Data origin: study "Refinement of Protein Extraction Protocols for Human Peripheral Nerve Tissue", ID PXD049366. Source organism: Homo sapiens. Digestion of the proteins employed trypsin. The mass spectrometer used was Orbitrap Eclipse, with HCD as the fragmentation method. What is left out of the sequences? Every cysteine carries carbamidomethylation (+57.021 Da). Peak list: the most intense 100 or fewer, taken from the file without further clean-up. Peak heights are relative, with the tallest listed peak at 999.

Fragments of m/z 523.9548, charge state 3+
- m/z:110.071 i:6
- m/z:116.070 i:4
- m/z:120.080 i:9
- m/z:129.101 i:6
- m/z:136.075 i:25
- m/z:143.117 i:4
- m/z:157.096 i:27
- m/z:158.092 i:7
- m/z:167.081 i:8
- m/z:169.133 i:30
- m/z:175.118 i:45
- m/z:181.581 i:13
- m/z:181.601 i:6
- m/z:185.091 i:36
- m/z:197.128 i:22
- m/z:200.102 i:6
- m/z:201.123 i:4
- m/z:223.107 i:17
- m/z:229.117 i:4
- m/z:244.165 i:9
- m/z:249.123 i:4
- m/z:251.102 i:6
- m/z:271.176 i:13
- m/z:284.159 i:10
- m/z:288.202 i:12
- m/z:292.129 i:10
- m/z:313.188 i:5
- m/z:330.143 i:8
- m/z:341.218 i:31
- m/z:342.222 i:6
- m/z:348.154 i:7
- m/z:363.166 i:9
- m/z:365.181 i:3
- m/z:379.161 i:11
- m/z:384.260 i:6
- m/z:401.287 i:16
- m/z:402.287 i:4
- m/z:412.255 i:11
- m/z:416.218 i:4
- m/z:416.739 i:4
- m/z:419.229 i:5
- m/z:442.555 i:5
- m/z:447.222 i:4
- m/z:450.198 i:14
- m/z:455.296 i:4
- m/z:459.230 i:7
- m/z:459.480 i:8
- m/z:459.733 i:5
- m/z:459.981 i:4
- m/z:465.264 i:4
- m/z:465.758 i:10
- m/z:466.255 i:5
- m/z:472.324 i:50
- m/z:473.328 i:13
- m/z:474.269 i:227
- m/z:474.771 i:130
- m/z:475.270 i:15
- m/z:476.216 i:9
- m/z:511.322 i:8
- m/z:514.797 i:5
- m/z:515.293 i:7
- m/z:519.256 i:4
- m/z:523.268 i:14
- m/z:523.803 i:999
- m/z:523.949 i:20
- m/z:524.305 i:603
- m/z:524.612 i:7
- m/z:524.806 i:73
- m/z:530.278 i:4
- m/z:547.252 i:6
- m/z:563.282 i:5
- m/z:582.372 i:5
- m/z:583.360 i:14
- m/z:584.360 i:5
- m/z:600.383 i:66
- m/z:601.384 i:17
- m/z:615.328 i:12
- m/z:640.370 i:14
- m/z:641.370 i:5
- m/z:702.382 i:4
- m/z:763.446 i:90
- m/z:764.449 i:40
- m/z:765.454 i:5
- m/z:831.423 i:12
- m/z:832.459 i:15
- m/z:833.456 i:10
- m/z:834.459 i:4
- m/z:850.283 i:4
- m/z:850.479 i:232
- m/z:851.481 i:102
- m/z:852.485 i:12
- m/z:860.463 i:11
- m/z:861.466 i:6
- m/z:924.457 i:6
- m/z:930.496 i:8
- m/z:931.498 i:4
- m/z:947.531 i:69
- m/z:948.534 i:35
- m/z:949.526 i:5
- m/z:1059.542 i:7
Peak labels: 244.165 (y2 +PK); 341.218 (y3 +P); 412.255 (y4 +A); 511.322 (y5 +V); 640.370 (y6 +E); 702.382 (b6); 831.423 (b7 +E); 416.218 (b7^2); 930.496 (b8 +V); 465.758 (b8^2); 1059.542 (b9 +E); 530.278 (b9^2); 615.328 (b11^2 +VA); 129.101 (y1-H2O); 850.479 (y8-H2O); 120.080 (Imm-F); 342.222 (y3 isotope); 466.255 (b8^2 isotope); 641.370 (y6 isotope); 851.481 (y8-H2O isotope); 852.485 (y8-H2O 2nd isotope); 931.498 (b8 isotope)
Rank 1: KPFSIEEVEVAPPK
Probability correct: 98%
Elemental formula: C73H116N16O22 | Share of listed intensity explained: 14% | Observed mass: 1568.843 Da | Order taken from the database: K1-E6, P13-K14